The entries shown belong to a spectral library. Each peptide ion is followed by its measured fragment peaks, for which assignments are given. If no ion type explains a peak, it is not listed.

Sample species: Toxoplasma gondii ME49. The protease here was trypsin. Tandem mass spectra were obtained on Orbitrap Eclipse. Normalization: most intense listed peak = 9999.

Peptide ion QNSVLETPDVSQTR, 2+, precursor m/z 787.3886
175.118 (1251) = y1 / 226.083 (1199) = b2-NH3 / 312.131 (1941) = b3-H2O / 412.181 (1694) = b4-NH3 / 590.330 (2623) = y5 / 778.398 (2459) = prec-H2O 2+ / 802.407 (7369) = y7 / 903.456 (5719) = y8
1014.497 (2490) = y9-H2O / 1032.495 (9999) = y9 / 1145.582 (8941) = y10 / 1244.646 (2464) = y11 / 1331.690 (2715) = y12
Conf.: 90%